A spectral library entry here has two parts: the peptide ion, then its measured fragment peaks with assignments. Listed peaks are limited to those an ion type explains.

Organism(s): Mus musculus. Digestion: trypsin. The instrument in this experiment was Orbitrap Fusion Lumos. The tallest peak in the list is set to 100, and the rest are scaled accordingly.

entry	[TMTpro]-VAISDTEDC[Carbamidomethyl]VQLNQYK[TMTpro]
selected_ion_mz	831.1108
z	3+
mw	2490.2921
#m/z	rel. int.	ion
101.0716	20.8	imm Q
102.0560	15.8	imm E
305.2169	19.5	intact tag
404.2850	41.4	b1
451.3222	100.0	y1
475.3229	83.6	b2
588.4056	92.3	b3
614.3867	79.6	y2
675.4383	38.5	b4
725.4201	18.4	y3-NH3
790.4667	86.0	b5
856.4873	38.0	y4
873.5065	14.6	b6-H2O
891.5105	28.6	b6
969.5776	17.8	y5
1020.5583	19.5	b7
1135.5939	45.3	b8
1295.6212	27.5	b9
Est. probability: 99%

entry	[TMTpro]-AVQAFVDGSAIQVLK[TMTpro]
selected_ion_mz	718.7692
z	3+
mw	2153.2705
#m/z	rel. int.	ion
101.0714	11.5	imm Q
120.0813	100.0	imm F
305.2157	65.1	intact tag
376.2532	16.4	b1
451.3222	68.2	y1
475.3237	20.5	b2
547.3752	20.7	y2-NH3
564.4066	56.5	y2
603.3830	33.8	b3
656.4149	12.5	b4-H2O
663.4763	24.4	y3
674.4189	89.4	b4
774.5128	8.8	y4-NH3
791.5370	11.4	y4
821.4877	44.8	b5
920.5602	8.1	b6
Est. probability: 99%